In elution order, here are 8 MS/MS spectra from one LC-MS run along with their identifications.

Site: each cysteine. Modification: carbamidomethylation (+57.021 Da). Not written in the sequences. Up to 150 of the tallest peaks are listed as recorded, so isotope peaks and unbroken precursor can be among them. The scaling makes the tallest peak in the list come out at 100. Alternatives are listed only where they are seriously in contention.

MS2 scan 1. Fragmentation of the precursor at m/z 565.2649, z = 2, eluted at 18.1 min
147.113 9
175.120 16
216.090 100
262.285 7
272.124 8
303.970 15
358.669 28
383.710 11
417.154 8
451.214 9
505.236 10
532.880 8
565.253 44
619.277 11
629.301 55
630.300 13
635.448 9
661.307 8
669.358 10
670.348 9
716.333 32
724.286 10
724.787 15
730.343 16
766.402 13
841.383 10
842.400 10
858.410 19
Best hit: DGVQTPNQDR, 0.90
Matched intensity: 27%
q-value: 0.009
Labelled peaks:
- y5+, 629.301
- y7+, 858.410
- y1+, 175.120
- y6+, 730.343
- y5+ isotope, 630.300
- y7-NH3+, 841.383
- b3+, 272.124

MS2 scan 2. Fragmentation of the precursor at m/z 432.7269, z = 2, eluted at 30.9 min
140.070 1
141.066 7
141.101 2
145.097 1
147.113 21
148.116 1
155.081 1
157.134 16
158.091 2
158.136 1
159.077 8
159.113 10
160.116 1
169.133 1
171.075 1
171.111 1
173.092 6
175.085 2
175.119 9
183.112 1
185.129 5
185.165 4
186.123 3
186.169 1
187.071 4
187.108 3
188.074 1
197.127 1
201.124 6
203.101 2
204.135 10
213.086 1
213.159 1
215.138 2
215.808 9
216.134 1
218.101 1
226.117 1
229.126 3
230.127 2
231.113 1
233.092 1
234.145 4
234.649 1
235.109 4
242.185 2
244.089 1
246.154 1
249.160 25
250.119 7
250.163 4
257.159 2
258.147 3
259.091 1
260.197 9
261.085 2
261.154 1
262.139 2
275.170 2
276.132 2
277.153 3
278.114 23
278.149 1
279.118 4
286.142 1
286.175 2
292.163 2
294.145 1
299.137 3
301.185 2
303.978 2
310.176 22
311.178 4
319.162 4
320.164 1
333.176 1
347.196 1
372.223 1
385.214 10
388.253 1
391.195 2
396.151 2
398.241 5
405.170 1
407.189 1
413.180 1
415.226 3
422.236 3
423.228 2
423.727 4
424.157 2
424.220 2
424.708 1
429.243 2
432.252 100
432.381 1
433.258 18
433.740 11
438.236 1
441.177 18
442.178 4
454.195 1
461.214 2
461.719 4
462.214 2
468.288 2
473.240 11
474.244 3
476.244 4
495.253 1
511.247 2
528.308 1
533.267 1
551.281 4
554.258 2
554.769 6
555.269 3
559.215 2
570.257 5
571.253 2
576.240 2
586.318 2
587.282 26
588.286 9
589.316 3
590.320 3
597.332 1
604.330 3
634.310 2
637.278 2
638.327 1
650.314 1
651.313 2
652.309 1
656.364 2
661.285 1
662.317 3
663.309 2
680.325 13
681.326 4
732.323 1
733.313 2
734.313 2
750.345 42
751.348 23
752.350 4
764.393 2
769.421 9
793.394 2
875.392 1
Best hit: ALEEFQK, 0.98
Matched intensity: 12%
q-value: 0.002
Labelled peaks:
- y1+, 147.113
- a2+, 157.134
- y5+, 680.325
- b2+, 185.129
- precursor-H2O++, 423.727
- y4+, 551.281
- y5+ isotope, 681.326
- y5-H2O+, 662.317
- y2-NH3+, 258.147
- y3+, 422.236
- y5-NH3+, 663.309
- precursor-NH3++, 424.220
- y6+, 793.394
- y2+, 275.170
- a3+, 286.175
- y2-H2O+, 257.159
- y1+ isotope, 148.116
- y4-H2O+, 533.267
- a2+ isotope, 158.136

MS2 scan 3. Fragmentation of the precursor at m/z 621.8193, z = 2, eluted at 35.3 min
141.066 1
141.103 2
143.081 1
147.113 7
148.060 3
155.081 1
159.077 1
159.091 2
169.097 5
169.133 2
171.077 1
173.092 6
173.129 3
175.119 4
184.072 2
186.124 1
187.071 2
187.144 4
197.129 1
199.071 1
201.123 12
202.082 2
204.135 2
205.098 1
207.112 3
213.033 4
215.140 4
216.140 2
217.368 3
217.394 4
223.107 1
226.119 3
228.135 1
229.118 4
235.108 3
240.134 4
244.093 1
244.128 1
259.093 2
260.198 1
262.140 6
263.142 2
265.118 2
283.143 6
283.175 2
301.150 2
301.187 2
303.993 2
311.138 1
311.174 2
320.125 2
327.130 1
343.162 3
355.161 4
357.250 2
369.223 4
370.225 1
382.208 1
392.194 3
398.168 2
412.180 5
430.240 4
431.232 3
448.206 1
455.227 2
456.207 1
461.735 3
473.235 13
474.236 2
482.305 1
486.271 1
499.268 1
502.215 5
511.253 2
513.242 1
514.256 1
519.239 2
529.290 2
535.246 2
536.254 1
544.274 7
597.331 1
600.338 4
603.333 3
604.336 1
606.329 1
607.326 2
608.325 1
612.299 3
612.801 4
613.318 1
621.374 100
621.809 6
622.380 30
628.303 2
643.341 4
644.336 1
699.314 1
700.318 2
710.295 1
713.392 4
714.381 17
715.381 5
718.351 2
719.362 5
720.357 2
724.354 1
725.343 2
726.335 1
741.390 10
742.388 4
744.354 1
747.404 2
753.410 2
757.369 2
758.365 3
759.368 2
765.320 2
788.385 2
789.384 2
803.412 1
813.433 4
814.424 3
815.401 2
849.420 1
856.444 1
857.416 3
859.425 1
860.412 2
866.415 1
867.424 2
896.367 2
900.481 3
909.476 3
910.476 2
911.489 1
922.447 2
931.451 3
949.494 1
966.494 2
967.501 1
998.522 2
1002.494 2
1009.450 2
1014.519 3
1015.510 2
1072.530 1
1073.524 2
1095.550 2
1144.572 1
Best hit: DINSVAVAPNDK, 0.99
Matched intensity: 21%
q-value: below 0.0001
Labelled peaks:
- y7+, 714.381
- y4+, 473.235
- a2+, 201.123
- y5+, 544.274
- y1+, 147.113
- y2+, 262.140
- b4-H2O+, 412.180
- y7+ isotope, 715.381
- b2+, 229.118
- y6+, 643.341
- y10+, 1014.519
- y9+, 900.481
- b3+, 343.162
- y4+ isotope, 474.236
- b5-H2O+, 511.253
- y4-H2O+, 455.227
- internal-APND, 398.168
- y2+ isotope, 263.142
- internal-NSV, 301.150
- y2-H2O+, 244.128
- y4-NH3+, 456.207
- internal-PND, 327.130
- internal-VAPN, 382.208
Another precursor seems to contribute: RIEDNLPAGEE (2+, m/z 621.80): y1+ 148.060, y5+ 502.215, b5+ 628.303, b6+ 741.390, b8+ 909.476, b9+ 966.494, b10+ 1095.550

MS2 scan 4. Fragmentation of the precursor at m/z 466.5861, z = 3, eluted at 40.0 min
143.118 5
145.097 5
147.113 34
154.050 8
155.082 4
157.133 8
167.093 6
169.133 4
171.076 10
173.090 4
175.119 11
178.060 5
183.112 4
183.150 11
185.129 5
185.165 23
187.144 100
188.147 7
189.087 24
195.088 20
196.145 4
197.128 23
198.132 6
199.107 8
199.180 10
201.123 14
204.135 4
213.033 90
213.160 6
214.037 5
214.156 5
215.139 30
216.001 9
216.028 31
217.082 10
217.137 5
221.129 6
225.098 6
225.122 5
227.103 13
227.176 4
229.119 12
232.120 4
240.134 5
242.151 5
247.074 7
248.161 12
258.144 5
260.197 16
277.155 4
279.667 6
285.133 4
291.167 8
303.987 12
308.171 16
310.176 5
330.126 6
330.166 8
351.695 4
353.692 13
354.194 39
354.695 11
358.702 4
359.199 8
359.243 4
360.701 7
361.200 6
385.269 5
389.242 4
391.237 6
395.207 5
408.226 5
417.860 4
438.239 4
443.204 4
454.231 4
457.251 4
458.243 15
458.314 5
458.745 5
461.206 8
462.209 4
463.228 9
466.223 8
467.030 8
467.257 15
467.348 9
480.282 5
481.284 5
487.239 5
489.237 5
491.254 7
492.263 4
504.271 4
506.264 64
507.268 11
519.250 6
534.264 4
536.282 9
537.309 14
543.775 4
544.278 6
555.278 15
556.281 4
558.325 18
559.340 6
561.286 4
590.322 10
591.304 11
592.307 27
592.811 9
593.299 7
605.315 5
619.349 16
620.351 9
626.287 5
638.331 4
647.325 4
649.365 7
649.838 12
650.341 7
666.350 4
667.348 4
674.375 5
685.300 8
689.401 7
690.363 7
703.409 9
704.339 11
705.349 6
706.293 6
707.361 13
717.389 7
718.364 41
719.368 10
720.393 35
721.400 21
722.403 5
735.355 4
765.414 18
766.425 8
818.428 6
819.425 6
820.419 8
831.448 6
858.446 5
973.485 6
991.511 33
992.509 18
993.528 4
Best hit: VLGHPEPLTGSYK, 0.90
Matched intensity: 12%
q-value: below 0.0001
Labelled peaks:
- y1+, 147.113
- y9+, 991.511
- a2+, 185.165
- y7+, 765.414
- y9+ isotope, 992.509
- y5+, 555.278
- y12++, 649.838
- y3++, 199.107
- y12++ isotope, 650.341
- y11++, 593.299
- b2+, 213.160
- y2+, 310.176
- y5+ isotope, 556.281
- y4+, 454.231

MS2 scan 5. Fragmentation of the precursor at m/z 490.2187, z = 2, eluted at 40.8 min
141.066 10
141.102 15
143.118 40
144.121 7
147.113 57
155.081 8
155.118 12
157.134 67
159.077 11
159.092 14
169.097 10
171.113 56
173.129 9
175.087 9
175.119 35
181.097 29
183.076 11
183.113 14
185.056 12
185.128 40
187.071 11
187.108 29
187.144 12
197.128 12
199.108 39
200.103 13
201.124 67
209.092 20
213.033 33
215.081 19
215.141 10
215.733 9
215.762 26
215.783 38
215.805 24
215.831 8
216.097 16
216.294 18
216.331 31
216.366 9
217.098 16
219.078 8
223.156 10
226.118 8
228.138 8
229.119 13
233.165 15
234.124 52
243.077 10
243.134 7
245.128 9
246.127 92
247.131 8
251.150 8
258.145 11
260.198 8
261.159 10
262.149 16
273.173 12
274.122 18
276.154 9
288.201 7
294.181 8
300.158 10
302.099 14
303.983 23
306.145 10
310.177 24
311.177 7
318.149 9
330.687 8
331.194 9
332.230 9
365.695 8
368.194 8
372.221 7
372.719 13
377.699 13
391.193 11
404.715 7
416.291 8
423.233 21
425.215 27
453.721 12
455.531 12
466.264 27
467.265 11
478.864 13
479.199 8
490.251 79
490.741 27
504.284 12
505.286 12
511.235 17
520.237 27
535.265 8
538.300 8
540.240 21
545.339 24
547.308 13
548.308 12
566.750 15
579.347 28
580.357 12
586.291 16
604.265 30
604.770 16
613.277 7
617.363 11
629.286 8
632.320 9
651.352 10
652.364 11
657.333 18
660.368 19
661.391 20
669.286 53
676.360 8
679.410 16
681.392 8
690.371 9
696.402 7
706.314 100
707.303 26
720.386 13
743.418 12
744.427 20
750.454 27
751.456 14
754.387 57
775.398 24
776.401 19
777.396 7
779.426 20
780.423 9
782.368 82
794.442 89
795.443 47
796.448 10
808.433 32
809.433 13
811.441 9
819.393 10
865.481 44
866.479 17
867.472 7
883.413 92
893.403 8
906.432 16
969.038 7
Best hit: CLWEESR, 0.90
Matched intensity: 11%
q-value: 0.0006
Labelled peaks:
- y5+, 706.314
- a2+, 246.127
- y1+, 175.119
- y4+, 520.237
- b2+, 274.122
- y2+, 262.149
- imm(W), 159.092
- y3+, 391.193
- y6+, 819.393
- y2-NH3+, 245.128
- a2+ isotope, 247.131

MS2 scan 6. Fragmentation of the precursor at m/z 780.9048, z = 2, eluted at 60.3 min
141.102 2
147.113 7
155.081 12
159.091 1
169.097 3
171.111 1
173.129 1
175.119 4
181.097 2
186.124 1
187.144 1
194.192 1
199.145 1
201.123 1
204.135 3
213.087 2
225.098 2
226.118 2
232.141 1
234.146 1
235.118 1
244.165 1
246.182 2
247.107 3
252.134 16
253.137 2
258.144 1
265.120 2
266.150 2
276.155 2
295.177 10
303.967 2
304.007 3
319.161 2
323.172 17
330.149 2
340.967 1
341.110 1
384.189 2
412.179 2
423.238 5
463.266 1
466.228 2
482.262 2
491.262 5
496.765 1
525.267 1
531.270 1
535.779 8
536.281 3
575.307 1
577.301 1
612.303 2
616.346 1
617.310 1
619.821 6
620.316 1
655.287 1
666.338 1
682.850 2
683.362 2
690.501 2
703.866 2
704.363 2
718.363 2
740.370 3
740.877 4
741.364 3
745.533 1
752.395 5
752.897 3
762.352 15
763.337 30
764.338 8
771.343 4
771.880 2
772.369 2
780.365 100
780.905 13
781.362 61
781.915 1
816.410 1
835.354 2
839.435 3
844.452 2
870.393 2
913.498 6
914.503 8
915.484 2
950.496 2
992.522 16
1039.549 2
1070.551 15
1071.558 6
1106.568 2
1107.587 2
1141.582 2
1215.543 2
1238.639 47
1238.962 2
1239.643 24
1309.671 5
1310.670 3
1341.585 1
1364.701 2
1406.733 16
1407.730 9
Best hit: GPPAPAPEVEELAQR, 0.99
Matched intensity: 39%
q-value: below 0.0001
Labelled peaks:
- y11+, 1238.639
- y11+ isotope, 1239.643
- b4+, 323.172
- b3+, 252.134
- y13+, 1406.733
- y9+, 1070.551
- precursor++, 780.905
- b2+, 155.081
- a4+, 295.177
- y13+ isotope, 1407.730
- y9++, 535.779
- y9+ isotope, 1071.558
- y11++, 619.821
- y14++, 752.395
- b6+, 491.262
- y12+, 1309.671
- y1+, 175.119
- y14++ isotope, 752.897
- y9++ isotope, 536.281
- y12+ isotope, 1310.670
- internal-PA, 169.097
- internal-PA-CO, 141.102
- internal-PPA, 266.150
- y10+, 1141.582
- y13++, 703.866
- b3+ isotope, 253.137
- y13++ isotope, 704.363
- y7+, 844.452
- a6+, 463.266
- y5+, 616.346

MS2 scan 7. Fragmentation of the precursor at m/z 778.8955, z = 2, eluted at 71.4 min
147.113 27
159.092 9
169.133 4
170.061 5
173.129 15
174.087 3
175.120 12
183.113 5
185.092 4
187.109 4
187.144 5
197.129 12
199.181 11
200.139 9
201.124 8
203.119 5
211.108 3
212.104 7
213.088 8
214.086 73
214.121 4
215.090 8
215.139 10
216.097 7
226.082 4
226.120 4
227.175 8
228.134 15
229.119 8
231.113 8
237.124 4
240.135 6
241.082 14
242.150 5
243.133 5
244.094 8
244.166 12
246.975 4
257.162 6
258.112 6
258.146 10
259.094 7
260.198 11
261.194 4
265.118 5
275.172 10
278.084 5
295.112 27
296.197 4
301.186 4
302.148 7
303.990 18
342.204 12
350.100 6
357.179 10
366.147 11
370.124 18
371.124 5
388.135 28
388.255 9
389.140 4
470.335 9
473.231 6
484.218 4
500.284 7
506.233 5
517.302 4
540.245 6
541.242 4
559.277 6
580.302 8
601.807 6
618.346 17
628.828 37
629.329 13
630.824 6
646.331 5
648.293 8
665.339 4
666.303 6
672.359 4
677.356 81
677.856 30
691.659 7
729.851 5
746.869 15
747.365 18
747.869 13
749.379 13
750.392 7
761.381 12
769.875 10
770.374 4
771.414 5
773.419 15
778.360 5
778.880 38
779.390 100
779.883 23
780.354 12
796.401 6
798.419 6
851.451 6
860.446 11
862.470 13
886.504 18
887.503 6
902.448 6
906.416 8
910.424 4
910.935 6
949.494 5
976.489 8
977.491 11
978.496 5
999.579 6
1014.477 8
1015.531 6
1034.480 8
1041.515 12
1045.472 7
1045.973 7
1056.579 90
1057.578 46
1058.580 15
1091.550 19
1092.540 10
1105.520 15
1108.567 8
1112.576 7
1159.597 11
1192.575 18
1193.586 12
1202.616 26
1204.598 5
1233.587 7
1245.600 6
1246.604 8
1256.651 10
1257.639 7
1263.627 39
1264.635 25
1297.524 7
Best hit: EEEIPVVIAASEDR, 0.99
Matched intensity: 17%
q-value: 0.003
Labelled peaks:
- y10+, 1056.579
- y10+ isotope, 1057.578
- b3+, 388.135
- b3-H2O+, 370.124
- y10+ 2nd isotope, 1058.580
- b2-H2O+, 241.082
- y7+, 761.381
- y1+, 175.120
- y8+, 860.446
- precursor-H2O++, 769.875
- y6+, 648.293
- b2+, 259.094
- b7+, 796.401
- b3-H2O+ isotope, 371.124
- precursor-H2O++ isotope, 770.374
- b3+ isotope, 389.140
Another precursor seems to contribute: FM[+15.9949]ATNDLMTELQK (2+, m/z 779.37): y1+ 147.113, y2+ 275.172, b2+ 295.112, b3+ 366.147, y3+ 388.255, y4+ 517.302, y5+ 618.346, y7+ 862.470, y11+ 1263.627

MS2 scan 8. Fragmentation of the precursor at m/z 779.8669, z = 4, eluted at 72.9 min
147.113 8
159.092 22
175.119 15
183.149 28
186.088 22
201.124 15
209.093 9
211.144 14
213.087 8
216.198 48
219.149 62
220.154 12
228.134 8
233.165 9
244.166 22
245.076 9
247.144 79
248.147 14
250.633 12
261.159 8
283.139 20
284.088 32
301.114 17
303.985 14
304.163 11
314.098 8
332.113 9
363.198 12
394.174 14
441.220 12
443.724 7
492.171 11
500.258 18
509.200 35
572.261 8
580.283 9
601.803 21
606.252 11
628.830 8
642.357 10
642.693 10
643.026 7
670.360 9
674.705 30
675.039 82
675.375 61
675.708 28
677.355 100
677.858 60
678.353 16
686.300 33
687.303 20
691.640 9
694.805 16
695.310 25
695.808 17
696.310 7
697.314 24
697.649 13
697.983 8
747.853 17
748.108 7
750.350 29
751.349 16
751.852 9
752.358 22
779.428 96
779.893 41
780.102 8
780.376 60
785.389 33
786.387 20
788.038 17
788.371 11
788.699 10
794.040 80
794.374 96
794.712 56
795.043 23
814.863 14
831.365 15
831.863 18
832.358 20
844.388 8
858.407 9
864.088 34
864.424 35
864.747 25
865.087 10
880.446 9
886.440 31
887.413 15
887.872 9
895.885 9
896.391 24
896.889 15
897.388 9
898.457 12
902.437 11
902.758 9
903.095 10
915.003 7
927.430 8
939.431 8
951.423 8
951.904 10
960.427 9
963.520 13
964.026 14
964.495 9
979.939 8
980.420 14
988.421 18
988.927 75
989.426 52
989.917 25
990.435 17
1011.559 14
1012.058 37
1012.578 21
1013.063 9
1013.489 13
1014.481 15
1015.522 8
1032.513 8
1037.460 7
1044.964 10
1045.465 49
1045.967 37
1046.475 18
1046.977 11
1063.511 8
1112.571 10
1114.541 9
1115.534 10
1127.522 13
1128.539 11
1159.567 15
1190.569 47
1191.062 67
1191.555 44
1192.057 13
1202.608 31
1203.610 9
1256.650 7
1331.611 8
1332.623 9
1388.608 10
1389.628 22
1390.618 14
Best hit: EPGQDPLPSWRPQPDGEASWTDAVHSTR, 0.90
Matched intensity: 26%
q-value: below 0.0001
Labelled peaks:
- y21+++ isotope, 794.374
- y21+++, 794.040
- y21++ isotope, 1191.062
- y21+++ 2nd isotope, 794.712
- y21++, 1190.569
- y21++ 2nd isotope, 1191.555
- y23+++ isotope, 864.424
- b5-H2O+, 509.200
- y23+++, 864.088
- y7+, 785.389
- y8+, 886.440
- y21+++ 3rd isotope, 795.043
- imm(W), 159.092
- internal-PGQ, 283.139
- y7+ isotope, 786.387
- y4+, 500.258
- internal-GQD, 301.114
- y1+, 175.119
- y10+, 1159.567
- y15++, 814.863
- b4-H2O+, 394.174
- y21++ 3rd isotope, 1192.057
- y3+, 363.198
- y4++, 250.633
- b6-H2O+, 606.252
- y24+++, 902.437
- y6+, 670.360
- y10++, 580.283
- b2-H2O+, 209.093
- y17++, 927.430
- y8++, 443.724
Another precursor seems to contribute: VFIGQECIGGCTDLVNMHER (3+, m/z 779.03): b2+ 247.144, y2+ 304.163, y3+ 441.220, y4+ 572.261, y5+ 686.300, y7+ 898.457, y8+ 1013.489, y9+ 1114.541, y12+ 1388.608

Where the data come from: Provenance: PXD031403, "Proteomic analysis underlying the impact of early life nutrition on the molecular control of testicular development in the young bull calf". Sample: Bos taurus. Recorded for this sample: material: testes parenchyma. The peptides come from proteins digested with trypsin. Acquired on Q Exactive with HCD.